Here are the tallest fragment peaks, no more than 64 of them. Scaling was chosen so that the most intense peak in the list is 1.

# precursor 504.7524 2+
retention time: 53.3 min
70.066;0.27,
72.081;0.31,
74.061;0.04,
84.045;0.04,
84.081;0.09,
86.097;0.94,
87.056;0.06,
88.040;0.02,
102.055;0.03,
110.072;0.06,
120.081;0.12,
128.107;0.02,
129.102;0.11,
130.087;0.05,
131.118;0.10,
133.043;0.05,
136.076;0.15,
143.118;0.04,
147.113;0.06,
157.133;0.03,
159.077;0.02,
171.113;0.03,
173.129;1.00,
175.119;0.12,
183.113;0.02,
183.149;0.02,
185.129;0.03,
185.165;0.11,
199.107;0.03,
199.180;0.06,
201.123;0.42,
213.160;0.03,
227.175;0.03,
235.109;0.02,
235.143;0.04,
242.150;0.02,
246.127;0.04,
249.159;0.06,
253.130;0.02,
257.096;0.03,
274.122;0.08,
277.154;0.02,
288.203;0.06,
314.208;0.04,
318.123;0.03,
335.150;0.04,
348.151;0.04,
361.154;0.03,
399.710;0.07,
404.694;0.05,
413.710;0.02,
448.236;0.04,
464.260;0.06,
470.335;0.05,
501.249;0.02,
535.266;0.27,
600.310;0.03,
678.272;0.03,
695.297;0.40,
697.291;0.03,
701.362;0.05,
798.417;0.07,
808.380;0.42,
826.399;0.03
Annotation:
| m/z | ion |
|---|---|
| 175.119 | y1 +R |
| 335.150 | y2 +C(+57.02) |
| 448.236 | y3 +L |
| 535.266 | y4 +S |
| 695.297 | y5 +C(+57.02) |
| 348.151 | y5²⁺ |
| 808.380 | y6 +L |
| 404.694 | y6²⁺ |
| 201.123 | b2 +SI |
| 314.208 | b3 +L |
| 318.123 | y2-NH3 |
| 678.272 | y5-NH3 |
| 183.113 | b2-H2O |
| 173.129 | a2 |
| 199.180 | internal IL-CO |
| 227.175 | internal IL |
| 246.127 | internal LC(+57.02)-CO |
| 274.122 | internal LC(+57.02) |
| 361.154 | internal LC(+57.02)S |
| 86.097 | imm L/I |
| 133.043 | imm C(cam) |
ID: SILC(+57.02)SLC(+57.02)R (0.99)
PTMs: carbamidomethylation on C4 and carbamidomethylation on C7 | Precursor error: +1.0 ppm | Matched intensity: 62% | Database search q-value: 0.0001 | Protein: High cysteine membrane protein Group 1 (GL50803_00103454, A8BFJ7) | Position in protein: 630-637 | Order not fixed by the main ion series: S1-I2

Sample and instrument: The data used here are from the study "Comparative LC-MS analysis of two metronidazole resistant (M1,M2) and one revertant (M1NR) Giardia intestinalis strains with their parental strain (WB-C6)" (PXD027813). Taxonomy: Giardia lamblia ATCC 50803. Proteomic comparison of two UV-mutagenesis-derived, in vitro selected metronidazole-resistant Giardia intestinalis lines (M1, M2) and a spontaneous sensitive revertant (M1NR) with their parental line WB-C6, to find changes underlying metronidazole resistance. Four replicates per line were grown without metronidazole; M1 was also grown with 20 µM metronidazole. Sample details: material: trophozoite cells; medium: TYI-S-33; strain: WB-C6; genotype: parental, metronidazole sensitive. The digest was prepared with trypsin. The instrument was Q Exactive Plus, and the fragmentation method was HCD.